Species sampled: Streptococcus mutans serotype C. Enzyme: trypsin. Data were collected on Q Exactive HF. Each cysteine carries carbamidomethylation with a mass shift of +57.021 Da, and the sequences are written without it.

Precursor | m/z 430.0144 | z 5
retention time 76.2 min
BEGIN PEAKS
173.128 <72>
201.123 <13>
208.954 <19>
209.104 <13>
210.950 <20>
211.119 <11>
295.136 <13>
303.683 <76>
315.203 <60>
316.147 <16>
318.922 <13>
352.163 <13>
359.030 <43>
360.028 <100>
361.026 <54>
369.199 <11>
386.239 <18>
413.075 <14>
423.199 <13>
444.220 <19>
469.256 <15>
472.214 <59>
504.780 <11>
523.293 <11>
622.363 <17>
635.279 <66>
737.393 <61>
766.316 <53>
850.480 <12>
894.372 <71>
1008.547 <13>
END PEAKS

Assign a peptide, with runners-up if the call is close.
ARDEYMQMLASIDVHAPAK
Estimated confidence: 99%
Other contenders: n/a

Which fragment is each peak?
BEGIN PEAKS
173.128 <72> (unknown)
201.123 <13> (y2-NH3)
208.954 <19> (unknown)
209.104 <13> (HA internal)
210.950 <20> (unknown)
211.119 <11> (b2-NH3)
295.136 <13> (unknown)
303.683 <76> (unknown)
315.203 <60> (y3)
316.147 <16> (SID internal)
318.922 <13> (unknown)
352.163 <13> (DVH internal)
359.030 <43> (unknown)
360.028 <100> (unknown)
361.026 <54> (unknown)
369.199 <11> (y7++)
386.239 <18> (y4)
413.075 <14> (unknown)
423.199 <13> (DVHA internal)
444.220 <19> (a4)
469.256 <15> (y9++)
472.214 <59> (b4)
504.780 <11> (y10++)
523.293 <11> (y5)
622.363 <17> (y6)
635.279 <66> (b5)
737.393 <61> (y7)
766.316 <53> (b6)
850.480 <12> (y8)
894.372 <71> (b7)
1008.547 <13> (y10)
END PEAKS

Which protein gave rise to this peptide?
Endopeptidase (IGS65_006990, A0AAX1K123), residues 577 to 595 (other genes whose proteins hold it: 1).